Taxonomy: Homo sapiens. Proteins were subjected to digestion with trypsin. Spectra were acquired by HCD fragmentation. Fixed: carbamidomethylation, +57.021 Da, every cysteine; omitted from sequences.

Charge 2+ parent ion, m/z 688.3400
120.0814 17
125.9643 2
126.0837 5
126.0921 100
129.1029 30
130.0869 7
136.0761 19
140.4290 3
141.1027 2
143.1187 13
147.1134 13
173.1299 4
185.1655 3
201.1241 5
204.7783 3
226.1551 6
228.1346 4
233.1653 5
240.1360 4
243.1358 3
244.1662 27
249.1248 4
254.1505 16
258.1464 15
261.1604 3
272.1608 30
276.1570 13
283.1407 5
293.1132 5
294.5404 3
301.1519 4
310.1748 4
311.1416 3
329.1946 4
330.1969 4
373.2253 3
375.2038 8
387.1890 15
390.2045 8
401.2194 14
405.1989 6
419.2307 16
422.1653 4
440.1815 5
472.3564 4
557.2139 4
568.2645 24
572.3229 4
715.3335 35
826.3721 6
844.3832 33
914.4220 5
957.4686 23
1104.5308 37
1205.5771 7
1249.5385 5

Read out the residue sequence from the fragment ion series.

Precursor neutral mass is 1374.665 Da (m/z 688.3400, charge state 2+).

Take water plus a proton (19.018) as the start and read the y series from the C-terminus:
y1 147.1134: +128.0956 = K
y2 276.1570: +129.0436 = E
y3 405.1989: +129.0419 = E
y4 568.2645: +163.0656 = Y
y5 715.3335: +147.0690 = F
y6 844.3832: +129.0497 = E
y7 957.4686: +113.0854 = L/I
y8 1104.5308: +147.0622 = F
y9 1205.5771: +101.0463 = T
End of the y ladder to MH+: 170.10 = possibly A + V, or G + L/I (order not shown)

b ions: N-terminus first, starting mass one proton (1.007):
b ion 272.1608: +271.1535 = an unassigned stretch
b ion 419.2307: +147.0699 = F

Partial sequence: [gap 170.10]TFLEFYEEK. Leu and Ile weigh the same, so both are written L.

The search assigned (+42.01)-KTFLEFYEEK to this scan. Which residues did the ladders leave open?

170.10: (+42.01)-K, 170.106 by calculation
The whole peptide comes to 1374.671 Da, against 1374.665 measured.

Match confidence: 90%
Fragment annotation:
* 120.0814 = Imm-F
* 129.1029 = y1-H2O
* 130.0869 = y1-NH3
* 136.0761 = Imm-Y
* 143.1187 = a1
* 147.1134 = y1
* 233.1653 = internal-FL-CO
* 243.1358 = internal-LE
* 244.1662 = a2
* 249.1248 = internal-TF
* 254.1505 = b2-H2O
* 258.1464 = y2-H2O
* 261.1604 = internal-FL
* 272.1608 = b2
* 276.1570 = y2
* 293.1132 = internal-YE
* 311.1416 = internal-FY
* 387.1890 = y3-H2O
* 390.2045 = internal-FLE
* 401.2194 = b3-H2O
* 405.1989 = y3
* 419.2307 = b3
* 440.1815 = internal-EFY
* 568.2645 = y4
* 715.3335 = y5
* 826.3721 = y6-H2O
* 844.3832 = y6
* 957.4686 = y7
* 1104.5308 = y8
* 1205.5771 = y9